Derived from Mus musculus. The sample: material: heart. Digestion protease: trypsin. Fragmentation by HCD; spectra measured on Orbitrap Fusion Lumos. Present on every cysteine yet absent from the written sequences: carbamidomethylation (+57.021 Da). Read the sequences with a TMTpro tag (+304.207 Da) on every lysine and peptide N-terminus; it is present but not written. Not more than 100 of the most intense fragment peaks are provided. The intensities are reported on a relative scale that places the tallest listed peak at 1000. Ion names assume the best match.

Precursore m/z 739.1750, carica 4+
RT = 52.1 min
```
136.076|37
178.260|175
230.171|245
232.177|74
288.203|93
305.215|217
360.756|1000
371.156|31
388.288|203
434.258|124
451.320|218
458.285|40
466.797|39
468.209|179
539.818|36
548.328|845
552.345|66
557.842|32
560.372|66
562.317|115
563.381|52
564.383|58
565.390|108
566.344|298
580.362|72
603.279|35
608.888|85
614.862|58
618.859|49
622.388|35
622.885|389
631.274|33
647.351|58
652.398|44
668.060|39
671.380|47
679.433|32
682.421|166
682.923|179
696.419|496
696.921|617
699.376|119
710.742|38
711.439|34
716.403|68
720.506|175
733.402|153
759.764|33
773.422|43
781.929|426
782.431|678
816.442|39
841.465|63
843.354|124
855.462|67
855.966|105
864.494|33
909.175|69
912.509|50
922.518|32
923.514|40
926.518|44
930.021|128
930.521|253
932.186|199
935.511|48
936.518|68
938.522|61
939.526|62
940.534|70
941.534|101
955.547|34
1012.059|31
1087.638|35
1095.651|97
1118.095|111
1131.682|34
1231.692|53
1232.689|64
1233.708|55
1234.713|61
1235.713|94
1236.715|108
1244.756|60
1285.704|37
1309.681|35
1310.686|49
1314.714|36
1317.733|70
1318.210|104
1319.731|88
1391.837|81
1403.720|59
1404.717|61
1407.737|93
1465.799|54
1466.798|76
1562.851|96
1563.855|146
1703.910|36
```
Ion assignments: 451.320 is y1 +K, 720.506 is y3 +LR, 360.756 is y3^2+, 466.797 is y5^2+ +PD, 1095.651 is y6 +Y, 548.328 is y6^2+, 1465.799 is y10, 733.402 is y10^2+, 1562.851 is y11 +P, 781.929 is y11^2+, 855.462 is y12^2+ +F, 434.258 is b1 +E, 562.317 is b2 +Q, 699.376 is b3 +H, 1131.682 is b4 +K, 566.344 is b4^2+, 1244.756 is b5 +L, 622.885 is b5^2+, 1391.837 is b6 +F, 696.419 is b6^2+, 930.021 is b11^2+, 458.285 is y5-17^2+, 539.818 is y6-17^2+, 773.422 is y11-17^2+, 671.380 is a3, 371.156 is int. PSAD, 468.209 is int. PPSAD, 631.274 is int. PPSADY, 136.076 is Imm-Y, 305.215 is tag ion, 696.921 is b6^2+ M+1, 782.431 is y11^2+ M+1, 855.966 is y12^2+ M+1, 930.521 is b11^2+ M+1, 1466.798 is y10 M+1, 1563.855 is y11 M+1
Shortlist:
  EQHKLFPPSADYPDLRK, 99%
Mods: only the fixed ones
Formula: C117[13C]21H216N28[15N]6O36
Theoretical neutral mass: 2952.6643 Da
Error: +2.2 ppm
Share of listed intensity explained: 62%
Organism: Mus musculus
Residues the ladder does not order: P8-D11, P13-D14, L15-R16